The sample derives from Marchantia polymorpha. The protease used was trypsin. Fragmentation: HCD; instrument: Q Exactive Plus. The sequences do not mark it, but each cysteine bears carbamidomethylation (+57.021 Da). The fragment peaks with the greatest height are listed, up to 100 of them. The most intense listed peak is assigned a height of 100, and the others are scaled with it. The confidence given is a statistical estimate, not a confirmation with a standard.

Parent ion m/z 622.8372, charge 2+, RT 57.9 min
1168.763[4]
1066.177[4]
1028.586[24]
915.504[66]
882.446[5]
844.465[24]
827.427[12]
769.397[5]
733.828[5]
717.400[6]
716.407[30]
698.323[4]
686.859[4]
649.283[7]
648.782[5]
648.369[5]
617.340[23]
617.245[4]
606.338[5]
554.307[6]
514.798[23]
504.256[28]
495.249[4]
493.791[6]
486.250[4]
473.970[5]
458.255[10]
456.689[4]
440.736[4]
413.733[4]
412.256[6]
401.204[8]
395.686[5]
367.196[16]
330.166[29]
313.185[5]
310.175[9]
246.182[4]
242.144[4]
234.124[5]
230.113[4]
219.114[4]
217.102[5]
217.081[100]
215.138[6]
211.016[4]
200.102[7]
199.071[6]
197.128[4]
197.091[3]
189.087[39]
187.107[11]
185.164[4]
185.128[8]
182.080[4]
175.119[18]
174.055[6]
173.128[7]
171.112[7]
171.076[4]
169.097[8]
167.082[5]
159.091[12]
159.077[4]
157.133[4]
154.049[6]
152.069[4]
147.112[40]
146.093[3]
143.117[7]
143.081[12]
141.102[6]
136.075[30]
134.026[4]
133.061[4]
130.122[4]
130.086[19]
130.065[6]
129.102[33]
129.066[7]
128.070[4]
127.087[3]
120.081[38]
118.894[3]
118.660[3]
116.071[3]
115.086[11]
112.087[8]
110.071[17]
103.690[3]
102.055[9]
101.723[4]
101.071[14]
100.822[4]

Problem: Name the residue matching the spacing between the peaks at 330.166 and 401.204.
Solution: Taking the difference yields 71.038, in agreement with alanine (A), residue mass 71.037.

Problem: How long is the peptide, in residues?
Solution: A total of 11 residues.

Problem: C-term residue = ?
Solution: K = lysine.

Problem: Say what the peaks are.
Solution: {"y1": 147.112, "y2": 310.175, "y3": 367.196, "y4": 504.256, "y5": 617.340, "y6": 716.407, "y7": 844.465, "y8": 915.504, "y8^2": 458.255, "y9": 1028.586, "y9^2": 514.798, "b2": 217.081, "b3": 330.166, "b4": 401.204, "y1-18": 129.102, "y1-17": 130.086, "b2-18": 199.071, "a2": 189.087, "int. IA-28": 157.133, "int. IA": 185.128, "int. AQ": 200.102, "int. IAQ": 313.185, "int. IAQV": 412.256, "immonium Q": 101.071, "immonium E": 102.055, "immonium H": 110.071, "immonium Y": 136.075}

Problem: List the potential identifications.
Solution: SEIAQVLHGYK 0.99